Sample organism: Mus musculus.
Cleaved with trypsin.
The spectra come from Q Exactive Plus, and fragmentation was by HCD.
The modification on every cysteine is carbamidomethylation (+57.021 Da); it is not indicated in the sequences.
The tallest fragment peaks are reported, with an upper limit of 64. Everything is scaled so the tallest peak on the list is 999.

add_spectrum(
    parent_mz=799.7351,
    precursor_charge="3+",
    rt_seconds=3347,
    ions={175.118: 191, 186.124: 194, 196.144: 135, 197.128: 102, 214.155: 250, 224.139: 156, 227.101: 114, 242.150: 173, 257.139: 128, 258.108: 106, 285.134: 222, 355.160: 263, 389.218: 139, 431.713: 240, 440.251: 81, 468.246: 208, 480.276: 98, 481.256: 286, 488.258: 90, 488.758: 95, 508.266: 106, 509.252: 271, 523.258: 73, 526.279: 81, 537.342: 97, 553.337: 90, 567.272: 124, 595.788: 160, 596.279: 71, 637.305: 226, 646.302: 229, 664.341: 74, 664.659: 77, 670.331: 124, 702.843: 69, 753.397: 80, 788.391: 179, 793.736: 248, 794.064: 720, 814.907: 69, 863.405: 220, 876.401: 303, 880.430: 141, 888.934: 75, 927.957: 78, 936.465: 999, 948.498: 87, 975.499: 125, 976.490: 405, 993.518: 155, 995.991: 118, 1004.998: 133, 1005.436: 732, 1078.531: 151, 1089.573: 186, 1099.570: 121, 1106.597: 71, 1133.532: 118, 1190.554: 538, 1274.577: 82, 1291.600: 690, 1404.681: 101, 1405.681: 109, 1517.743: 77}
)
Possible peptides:
  QLFHPEQLITGKED[Dehydrated]AANNYAR (high, 85%)
Mods: dehydration on D14 | Calculated monoisotopic mass: 2396.1873 Da | Measured neutral mass: 2396.183 Da | Stretches of unproven order: Q1-L2, P5-Q7, D14-A16, N18-A20
Labelled peaks:
* 175.118 = y1
* 523.258 = y4
* 637.305 = y5
* 876.401 = y8
* 1005.436 = y9
* 1133.532 = y10
* 567.272 = y10++
* 1190.554 = y11
* 595.788 = y11++
* 1291.600 = y12
* 646.302 = y12++
* 1404.681 = y13
* 702.843 = y13++
* 936.465 = y17++
* 1004.998 = y18++
* 670.331 = y18+++
* 1078.531 = y19++
* 242.150 = b2
* 389.218 = b3
* 526.279 = b4
* 880.430 = b7
* 993.518 = b8
* 1106.597 = b9
* 1274.577 = y12-NH3
* 814.907 = y15-NH3++
* 927.957 = y17-NH3++
* 995.991 = y18-H2O++
* 224.139 = b2-H2O
* 508.266 = b4-H2O
* 509.252 = b4-NH3
* 863.405 = b7-NH3
* 431.713 = b7-H2O++
* 975.499 = b8-H2O
* 976.490 = b8-NH3
* 488.258 = b8-H2O++
* 1089.573 = b9-NH3
* 214.155 = a2
* 793.736 = parent-H2O+++
* 794.064 = parent-NH3+++
* 186.124 = int. GK
* 227.101 = int. PE
* 257.139 = int. FH-CO
* 258.108 = int. EQ
* 285.134 = int. FH
* 355.160 = int. PEQ
* 468.246 = int. PEQL
* 488.758 = b8-H2O++ 13C
* 1405.681 = y13 13C